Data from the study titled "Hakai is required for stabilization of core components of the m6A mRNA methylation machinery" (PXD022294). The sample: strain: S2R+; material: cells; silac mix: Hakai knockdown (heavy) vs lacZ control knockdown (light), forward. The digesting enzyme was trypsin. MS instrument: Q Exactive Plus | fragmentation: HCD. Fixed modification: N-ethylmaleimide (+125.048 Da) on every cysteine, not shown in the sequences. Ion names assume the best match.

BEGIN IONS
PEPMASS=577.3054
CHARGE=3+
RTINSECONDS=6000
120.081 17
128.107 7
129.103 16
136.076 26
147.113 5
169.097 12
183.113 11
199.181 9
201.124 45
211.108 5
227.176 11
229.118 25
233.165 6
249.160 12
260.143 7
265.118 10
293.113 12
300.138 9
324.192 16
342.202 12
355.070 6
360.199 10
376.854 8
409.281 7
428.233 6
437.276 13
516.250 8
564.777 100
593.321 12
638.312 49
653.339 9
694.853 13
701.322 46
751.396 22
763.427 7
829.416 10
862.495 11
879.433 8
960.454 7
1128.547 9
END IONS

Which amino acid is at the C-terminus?
Arginine (R)

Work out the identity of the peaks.
y3 360.199 | y6 701.322 | y7 829.416 | y8 960.454 | y9^2 516.250 | y10 1128.547 | y10^2 564.777 | y11^2 638.312 | y12^2 694.853 | y13^2 751.396 | b2 229.118 | b3 342.202 | b2-H2O 211.108 | b3-H2O 324.192 | b4-H2O 437.276 | a2 201.124 | int PA 169.097 | int LL-CO 199.181 | int LL 227.176 | int MK 260.143 | int PAM 300.138 | int PAMK 428.233 | F immonium 120.081

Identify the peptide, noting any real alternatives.
EVLLFPAMKPEDANR - 0.99